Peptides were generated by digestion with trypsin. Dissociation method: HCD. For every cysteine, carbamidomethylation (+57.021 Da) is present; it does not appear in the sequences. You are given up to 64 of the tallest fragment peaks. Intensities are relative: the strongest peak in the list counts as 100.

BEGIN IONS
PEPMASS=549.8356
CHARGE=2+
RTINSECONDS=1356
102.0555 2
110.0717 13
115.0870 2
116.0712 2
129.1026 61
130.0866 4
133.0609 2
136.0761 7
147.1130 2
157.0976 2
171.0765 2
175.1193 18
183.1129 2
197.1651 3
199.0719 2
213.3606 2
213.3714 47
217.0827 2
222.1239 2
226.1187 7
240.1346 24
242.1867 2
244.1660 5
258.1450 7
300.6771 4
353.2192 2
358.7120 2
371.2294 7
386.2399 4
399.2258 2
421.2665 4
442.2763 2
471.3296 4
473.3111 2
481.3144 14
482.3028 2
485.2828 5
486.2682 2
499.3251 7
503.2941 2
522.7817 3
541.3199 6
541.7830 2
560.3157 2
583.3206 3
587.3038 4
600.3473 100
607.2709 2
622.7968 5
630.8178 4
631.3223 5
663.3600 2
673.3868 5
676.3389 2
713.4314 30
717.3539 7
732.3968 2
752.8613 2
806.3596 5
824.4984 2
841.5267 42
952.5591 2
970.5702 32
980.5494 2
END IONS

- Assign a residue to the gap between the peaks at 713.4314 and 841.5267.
  Peak-to-peak difference 128.0953; matches lysine (K), residue mass 128.0950.

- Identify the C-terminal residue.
  Residue: arginine (R).

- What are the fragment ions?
  175.1193 = y1, 503.2941 = y4, 600.3473 = y5, 300.6771 = y5^2+, 713.4314 = y6, 841.5267 = y7, 421.2665 = y7^2+, 970.5702 = y8, 258.1450 = b2, 386.2399 = b3, 499.3251 = b4, 485.2828 = y4-H2O, 486.2682 = y4-NH3, 583.3206 = y5-NH3, 824.4984 = y7-NH3, 952.5591 = y8-H2O, 240.1346 = b2-H2O, 481.3144 = b4-H2O, 482.3028 = b4-NH3, 471.3296 = a4, 541.3199 = precursor-NH3^2+, 226.1187 = int PQ, 242.1867 = int KL, 353.2192 = int EKL-H2O, 371.2294 = int EKL, 102.0555 = E immonium

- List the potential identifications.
  KEKLPQVTR - 0.99

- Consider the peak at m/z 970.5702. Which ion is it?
  That peak, m/z 970.5702, is y8: the last 8 residues (EKLPQVTR), charge 1+.